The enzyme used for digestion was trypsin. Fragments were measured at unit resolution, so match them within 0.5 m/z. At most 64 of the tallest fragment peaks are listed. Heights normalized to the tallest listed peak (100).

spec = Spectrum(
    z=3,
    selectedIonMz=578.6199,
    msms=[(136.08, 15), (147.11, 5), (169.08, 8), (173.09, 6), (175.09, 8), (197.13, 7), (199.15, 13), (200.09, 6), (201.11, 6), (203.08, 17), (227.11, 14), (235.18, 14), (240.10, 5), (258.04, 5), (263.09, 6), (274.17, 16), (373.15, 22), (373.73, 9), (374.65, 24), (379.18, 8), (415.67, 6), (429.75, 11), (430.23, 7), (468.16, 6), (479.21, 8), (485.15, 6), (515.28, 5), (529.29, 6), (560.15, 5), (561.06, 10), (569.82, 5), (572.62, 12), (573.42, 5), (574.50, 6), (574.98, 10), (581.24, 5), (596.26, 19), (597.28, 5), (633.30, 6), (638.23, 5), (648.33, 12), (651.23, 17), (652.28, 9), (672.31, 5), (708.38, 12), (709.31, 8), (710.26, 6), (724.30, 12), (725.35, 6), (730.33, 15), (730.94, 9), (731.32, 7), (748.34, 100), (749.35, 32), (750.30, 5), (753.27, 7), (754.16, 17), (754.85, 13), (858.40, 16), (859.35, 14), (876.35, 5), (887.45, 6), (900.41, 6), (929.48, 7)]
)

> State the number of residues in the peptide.
Length: 16 residues.

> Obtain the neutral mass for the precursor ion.
Using (m/z − 1.00728) × 3, the mass is 1732.838 Da.

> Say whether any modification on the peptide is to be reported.
No.

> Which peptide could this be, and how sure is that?
VYKPCGPIQPATCNSR
Estimated confidence: 99%

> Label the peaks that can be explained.
175.09,y1
479.21,y4
240.10,y4^2+
651.23,y6
748.34,y7
374.65,y7^2+
876.35,y8
672.31,y13^2+
263.09,b2
648.33,b6
858.40,b8
633.30,y6-18
730.33,y7-18
235.18,a2
373.15,b3-18 or b7^2+
429.75,b8^2+ or y8-18^2+
136.08,imm. Y
652.28,y6 M+1
749.35,y7 M+1

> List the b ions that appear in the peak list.
b2, b6 and b8.

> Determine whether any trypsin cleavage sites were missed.
None present.

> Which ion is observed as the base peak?
The ion y7 accounts for m/z 748.34: the last 7 residues (PATCNSR), charge 1+.